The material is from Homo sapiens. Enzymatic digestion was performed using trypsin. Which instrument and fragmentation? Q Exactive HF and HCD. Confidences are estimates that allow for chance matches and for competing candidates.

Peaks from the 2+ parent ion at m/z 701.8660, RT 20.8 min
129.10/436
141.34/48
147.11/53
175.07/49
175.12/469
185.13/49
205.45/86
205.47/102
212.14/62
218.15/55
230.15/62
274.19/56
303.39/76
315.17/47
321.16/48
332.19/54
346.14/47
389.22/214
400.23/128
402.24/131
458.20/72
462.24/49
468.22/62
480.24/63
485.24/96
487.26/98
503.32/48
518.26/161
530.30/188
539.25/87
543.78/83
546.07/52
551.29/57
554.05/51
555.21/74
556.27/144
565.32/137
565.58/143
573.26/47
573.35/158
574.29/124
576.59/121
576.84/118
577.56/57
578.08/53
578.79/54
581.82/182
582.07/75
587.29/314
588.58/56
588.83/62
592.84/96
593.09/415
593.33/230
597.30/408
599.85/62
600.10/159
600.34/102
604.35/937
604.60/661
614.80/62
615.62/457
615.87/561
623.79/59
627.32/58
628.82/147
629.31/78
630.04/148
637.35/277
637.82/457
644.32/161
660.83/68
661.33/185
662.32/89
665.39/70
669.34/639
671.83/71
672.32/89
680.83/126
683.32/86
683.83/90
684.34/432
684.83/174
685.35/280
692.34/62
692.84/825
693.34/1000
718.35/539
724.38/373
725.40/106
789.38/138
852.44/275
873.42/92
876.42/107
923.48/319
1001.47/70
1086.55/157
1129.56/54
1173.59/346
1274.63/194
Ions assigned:
m/z 175.12: y1
m/z 274.19: y2
m/z 402.24: y3
m/z 530.30: y4
m/z 724.38: y5
m/z 852.44: y6
m/z 923.48: y7
m/z 462.24: y7++
m/z 1086.55: y8
m/z 543.78: y8++
m/z 1173.59: y9
m/z 587.29: y9++
m/z 1274.63: y10
m/z 637.82: y10++
m/z 230.15: b2
m/z 480.24: b4
m/z 551.29: b5
m/z 873.42: b7
m/z 1001.47: b8
m/z 614.80: b10++
m/z 578.79: y9-NH3++
m/z 628.82: y10-H2O++
m/z 629.31: y10-NH3++
m/z 212.14: b2-H2O
m/z 661.33: b6-H2O
m/z 662.32: b6-NH3
m/z 556.27: b9-H2O++
m/z 693.34: precursor-NH3++
Possible identities:
* KTSYAQH[Carbamidomethyl]QQVR (high, 90%)
Modifications: carbamidomethylation on H7 | Matched intensity: 31% | Cleavages seen: 10 of 10 | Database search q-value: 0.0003 | From protein: Small ribosomal subunit protein eS1 (RPS3A, P61247)